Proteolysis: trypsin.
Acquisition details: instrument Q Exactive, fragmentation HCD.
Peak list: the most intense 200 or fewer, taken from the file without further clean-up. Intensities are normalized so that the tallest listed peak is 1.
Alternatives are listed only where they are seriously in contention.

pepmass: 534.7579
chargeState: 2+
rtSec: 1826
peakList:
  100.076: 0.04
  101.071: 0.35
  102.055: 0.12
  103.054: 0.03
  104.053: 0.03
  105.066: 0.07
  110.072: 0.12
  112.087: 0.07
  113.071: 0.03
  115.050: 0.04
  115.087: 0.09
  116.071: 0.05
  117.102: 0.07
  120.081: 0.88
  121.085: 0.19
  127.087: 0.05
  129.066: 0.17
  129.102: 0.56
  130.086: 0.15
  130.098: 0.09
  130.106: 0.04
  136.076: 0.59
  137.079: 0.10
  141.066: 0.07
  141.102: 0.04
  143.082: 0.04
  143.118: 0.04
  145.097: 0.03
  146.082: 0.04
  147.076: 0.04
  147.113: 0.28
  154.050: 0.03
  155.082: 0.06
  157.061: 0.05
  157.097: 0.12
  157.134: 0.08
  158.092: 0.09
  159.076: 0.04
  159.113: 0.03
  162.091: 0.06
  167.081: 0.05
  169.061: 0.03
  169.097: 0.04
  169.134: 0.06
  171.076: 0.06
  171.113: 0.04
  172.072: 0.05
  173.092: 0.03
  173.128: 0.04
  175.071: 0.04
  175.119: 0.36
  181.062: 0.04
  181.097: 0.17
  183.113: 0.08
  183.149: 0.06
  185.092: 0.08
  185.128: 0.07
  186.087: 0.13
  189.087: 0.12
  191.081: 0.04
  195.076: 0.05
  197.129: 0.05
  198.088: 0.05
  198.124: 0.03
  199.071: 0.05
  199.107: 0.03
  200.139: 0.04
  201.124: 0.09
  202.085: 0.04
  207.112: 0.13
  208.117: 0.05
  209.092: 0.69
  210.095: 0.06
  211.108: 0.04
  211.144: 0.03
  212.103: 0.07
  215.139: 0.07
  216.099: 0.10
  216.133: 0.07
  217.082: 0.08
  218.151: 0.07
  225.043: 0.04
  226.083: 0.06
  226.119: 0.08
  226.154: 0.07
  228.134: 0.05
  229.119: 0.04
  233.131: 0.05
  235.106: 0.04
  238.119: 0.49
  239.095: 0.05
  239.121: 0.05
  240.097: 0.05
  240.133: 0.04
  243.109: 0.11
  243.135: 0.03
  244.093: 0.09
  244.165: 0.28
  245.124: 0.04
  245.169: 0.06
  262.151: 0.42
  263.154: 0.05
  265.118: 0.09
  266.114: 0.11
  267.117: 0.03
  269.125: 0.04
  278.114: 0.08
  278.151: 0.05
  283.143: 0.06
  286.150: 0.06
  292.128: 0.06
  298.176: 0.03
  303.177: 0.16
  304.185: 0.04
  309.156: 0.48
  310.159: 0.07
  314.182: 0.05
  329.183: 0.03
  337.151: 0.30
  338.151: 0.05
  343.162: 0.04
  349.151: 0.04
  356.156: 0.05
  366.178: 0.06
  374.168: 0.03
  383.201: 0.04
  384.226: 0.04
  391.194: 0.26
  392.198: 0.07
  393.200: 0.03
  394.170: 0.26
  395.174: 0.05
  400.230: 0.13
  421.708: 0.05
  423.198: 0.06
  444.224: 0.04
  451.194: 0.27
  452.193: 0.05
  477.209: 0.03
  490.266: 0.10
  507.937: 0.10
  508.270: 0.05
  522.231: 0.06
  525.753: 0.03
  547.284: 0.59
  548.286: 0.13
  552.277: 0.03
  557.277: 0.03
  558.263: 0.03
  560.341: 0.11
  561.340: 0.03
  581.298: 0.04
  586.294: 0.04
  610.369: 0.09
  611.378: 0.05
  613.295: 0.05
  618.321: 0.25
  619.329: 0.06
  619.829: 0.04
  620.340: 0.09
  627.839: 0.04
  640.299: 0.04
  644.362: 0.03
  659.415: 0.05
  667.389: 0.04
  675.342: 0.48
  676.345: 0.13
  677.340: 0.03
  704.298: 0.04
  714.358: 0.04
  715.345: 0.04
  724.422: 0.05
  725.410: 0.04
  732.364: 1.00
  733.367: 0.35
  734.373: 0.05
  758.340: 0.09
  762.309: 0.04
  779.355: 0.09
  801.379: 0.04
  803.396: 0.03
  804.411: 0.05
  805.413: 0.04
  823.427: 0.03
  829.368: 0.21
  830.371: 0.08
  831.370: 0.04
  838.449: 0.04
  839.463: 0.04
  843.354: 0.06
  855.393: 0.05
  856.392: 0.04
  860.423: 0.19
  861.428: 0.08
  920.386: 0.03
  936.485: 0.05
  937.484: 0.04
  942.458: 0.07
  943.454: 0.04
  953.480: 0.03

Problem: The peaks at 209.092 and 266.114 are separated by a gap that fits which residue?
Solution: Taking the difference yields 57.022, in agreement with glycine (G), residue mass 57.021.

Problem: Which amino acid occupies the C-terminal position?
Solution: It is arginine (R).

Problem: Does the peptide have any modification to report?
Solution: Yes - cyclisation to pyroglutamate on the N-terminus.

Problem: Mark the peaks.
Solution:
732.36,y8
209.09,b2
547.28,y5
238.12,a3
309.16,a4
675.34,y7
262.15,y2
175.12,y1
733.37,y8 13C
101.07,Q immonium
337.15,b4
451.19,b6
394.17,b5
391.19,y3
618.32,y6
860.42,y10
181.10,a2
186.09,int. GAG
548.29,y5 13C
676.35,y7 13C
102.06,E immonium
243.11,int. GAGG
266.11,b3
490.27,y4
158.09,y1-NH3
226.12,int. PGA
861.43,y10 13C
392.20,y3 13C
112.09,R-NH3 immonium
310.16,a4 13C
619.33,y6 13C
283.14,int. PGAG
210.10,b2 13C
366.18,a5
423.20,a6
522.23,b7
239.12,a3 13C
338.15,b4 13C
228.13,int. AGV
421.71,y10-H2O++
395.17,b5 13C
263.15,y2 13C
452.19,b6 13C
734.37,y8 13C2
191.08,b2-H2O
714.36,y8-H2O
245.12,y2-NH3
803.40,y9
267.12,b3 13C
374.17,y3-NH3
525.75,p-H2O++
393.20,y3 13C2

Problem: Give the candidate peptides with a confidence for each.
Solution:
1. (-17.03)-QPGAGGAGVESR - confident